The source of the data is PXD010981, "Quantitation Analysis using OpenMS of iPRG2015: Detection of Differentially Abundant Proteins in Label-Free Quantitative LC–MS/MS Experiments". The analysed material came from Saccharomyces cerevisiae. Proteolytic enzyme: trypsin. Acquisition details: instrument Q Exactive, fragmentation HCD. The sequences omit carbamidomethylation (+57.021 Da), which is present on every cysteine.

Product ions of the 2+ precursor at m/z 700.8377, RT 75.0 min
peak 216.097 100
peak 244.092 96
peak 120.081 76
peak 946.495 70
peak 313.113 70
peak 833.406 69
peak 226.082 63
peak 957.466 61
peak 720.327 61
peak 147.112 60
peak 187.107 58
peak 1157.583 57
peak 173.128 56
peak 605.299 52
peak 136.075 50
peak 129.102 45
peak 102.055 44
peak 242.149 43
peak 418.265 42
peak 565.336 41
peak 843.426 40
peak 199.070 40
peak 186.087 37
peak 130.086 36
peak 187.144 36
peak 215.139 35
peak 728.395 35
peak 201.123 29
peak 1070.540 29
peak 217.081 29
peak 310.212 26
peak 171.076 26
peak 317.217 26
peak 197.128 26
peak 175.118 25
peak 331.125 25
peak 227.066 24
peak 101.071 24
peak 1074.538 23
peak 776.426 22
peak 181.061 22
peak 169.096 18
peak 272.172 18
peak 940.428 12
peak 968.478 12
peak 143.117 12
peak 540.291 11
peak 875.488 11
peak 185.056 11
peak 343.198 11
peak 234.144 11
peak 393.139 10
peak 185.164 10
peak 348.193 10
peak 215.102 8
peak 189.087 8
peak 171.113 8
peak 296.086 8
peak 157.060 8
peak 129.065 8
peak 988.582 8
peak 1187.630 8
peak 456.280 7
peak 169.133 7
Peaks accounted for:
147.112  y1 +K
317.217  y3 +GI
418.265  y4 +T
565.336  y5 +F
728.395  y6 +Y
843.426  y7 +D
957.466  y8 +N
1070.540  y9 +L
1157.583  y10 +S
244.092  b2 +NE
331.125  b3 +S
129.102  y1-H2O
130.086  y1-NH3
940.428  y8-NH3
226.082  b2-H2O
227.066  b2-NH3
313.113  b3-H2O
216.097  a2
143.117  GI-CO internal
171.113  GI internal
173.128  SL-CO internal
189.087  ES-CO internal
199.070  ES-H2O internal
201.123  SL internal
217.081  ES internal
393.139  NDY internal
102.055  E immonium
120.081  F immonium
136.075  Y immonium
Sequence: NESLNDYFTGIK (very strong)
Modifications: none
Molecular formula: C62H93N15O22
Share of listed intensity explained: 59%
Bond coverage: 9 of 11
Source protein: YAP1-binding protein 1 (YBP1, P38315)
Observed mass: 1399.661 Da